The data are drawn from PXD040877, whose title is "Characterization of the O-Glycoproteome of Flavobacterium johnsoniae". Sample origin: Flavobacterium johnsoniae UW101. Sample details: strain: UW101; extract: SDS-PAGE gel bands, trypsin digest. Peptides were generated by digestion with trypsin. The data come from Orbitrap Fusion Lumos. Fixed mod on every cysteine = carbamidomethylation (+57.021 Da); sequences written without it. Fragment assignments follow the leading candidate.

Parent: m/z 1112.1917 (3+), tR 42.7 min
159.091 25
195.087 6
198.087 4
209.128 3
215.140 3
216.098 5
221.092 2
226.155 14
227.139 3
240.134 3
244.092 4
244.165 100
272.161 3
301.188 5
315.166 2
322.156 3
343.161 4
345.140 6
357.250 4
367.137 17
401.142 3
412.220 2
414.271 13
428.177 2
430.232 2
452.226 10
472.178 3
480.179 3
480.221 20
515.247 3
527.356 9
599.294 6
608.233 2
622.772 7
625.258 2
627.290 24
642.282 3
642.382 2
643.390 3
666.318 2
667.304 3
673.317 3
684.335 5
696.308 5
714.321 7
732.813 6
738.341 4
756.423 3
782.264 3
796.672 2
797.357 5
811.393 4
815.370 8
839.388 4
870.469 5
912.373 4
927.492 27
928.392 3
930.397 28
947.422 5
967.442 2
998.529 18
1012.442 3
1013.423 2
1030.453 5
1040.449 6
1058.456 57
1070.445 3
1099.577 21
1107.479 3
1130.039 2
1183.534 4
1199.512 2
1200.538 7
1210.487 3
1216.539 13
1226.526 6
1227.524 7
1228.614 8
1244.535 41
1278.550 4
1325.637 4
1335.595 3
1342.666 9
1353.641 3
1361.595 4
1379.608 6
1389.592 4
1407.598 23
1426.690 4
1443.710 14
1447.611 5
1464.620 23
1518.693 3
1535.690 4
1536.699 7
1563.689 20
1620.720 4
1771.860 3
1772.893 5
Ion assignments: 244.165 = y2 +PK; 357.250 = y3 +I; 414.271 = y4 +G; 527.356 = y5 +L; 642.382 = y6 +D; 756.423 = y7 +N; 870.469 = y8 +N; 927.492 = y9 +G; 998.529 = y10 +A; 1099.577 = y11 +T; 1228.614 = y12 +E; 1342.666 = y13 +N; 1443.710 = y14 +T; 195.087 = b2 +HG; 367.137 = b4 +GD; 480.221 = b5 +I; 627.290 = b6 +F; 714.321 = b7 +S; 815.370 = b8 +T; 930.397 = b9 +D; 1058.456 = b10 +Q; 1244.535 = b11 +W; 622.772 = b11²⁺; 1407.598 = b12 +Y; 1464.620 = b13 +G; 732.813 = b13²⁺; 1563.689 = b14 +V; 1620.720 = b15 +G; 226.155 = y2-H2O; 227.139 = y2-NH3; 1325.637 = y13-NH3; 1426.690 = y14-NH3; 696.308 = b7-H2O; 797.357 = b8-H2O; 1040.449 = b10-H2O; 1226.526 = b11-H2O; 1389.592 = b12-H2O; 452.226 = a5; 599.294 = a6; 1216.539 = a11; 1379.608 = a12; 1535.690 = a14; 198.087 = int(TN-H2O); 215.140 = int(LT); 216.098 = int(TN); 221.092 = int(YG); 244.092 = int(DQ); 272.161 = int(TGL); 315.166 = int(GVGT); 343.161 = int(NDL); 345.140 = int(TDQ); 401.142 = int(GNND); 159.091 = imm W; 1227.524 = b11-H2O M+1; 1536.699 = a14 M+1
Sequences that fit:
* HGGDIFSTDQWYGVGTGLTNETAGNNDLGIPK 99%
Elemental formula: C145H216N40O51
Error: -0.2 ppm
Intensity explained: 82%
Cleavages seen: 26 of 31
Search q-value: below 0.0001
Protein: SusC-like TonB-dependent receptor (Fjoh_0403, A5FMY7)
Organism: Flavobacterium johnsoniae
Order not fixed by the main ion series: H1-G2, G3-D4, T16-L18, P31-K32